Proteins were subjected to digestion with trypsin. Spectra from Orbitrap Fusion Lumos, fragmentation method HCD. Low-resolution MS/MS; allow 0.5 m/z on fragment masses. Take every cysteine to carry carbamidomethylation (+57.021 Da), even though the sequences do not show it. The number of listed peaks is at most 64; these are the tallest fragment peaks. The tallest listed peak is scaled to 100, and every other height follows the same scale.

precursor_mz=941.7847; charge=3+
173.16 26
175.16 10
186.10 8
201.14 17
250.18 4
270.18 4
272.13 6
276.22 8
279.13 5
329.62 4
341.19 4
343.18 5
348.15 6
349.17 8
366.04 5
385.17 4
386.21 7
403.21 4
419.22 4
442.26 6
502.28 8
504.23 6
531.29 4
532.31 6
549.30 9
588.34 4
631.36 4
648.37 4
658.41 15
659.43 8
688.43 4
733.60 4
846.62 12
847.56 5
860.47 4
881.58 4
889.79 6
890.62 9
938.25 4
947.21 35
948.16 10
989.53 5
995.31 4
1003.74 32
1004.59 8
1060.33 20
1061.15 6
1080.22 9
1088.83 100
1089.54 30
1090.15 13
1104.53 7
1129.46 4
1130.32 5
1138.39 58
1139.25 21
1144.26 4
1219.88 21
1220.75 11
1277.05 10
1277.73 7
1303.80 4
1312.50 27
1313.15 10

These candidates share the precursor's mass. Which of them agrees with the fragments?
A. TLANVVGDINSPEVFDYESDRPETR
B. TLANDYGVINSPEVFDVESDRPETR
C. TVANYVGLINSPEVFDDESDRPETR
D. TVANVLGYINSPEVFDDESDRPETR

The answer is C. Matched b and y ions per candidate: 7 for A, 12 for B, 24 for C and 19 for D.

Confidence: confident
Labelled peaks:
- 173.16: a2
- 175.16: y1
- 201.14: b2
- 272.13: b3
- 276.22: y2
- 386.21: b4
- 502.28: y4
- 531.29: b5-H2O
- 549.30: b5
- 631.36: b6-NH3
- 648.37: b6
- 658.41: y5
- 659.43: y5 13C
- 688.43: b7-NH3
- 733.60: y12^2+
- 846.62: y14^2+
- 947.21: y16^2+
- 989.53: y8
- 1003.74: y17^2+
- 1060.33: y18^2+
- 1088.83: y19^2+
- 1104.53: y9
- 1138.39: y20^2+
- 1219.88: y21^2+
- 1277.05: y22^2+
- 1312.50: y23^2+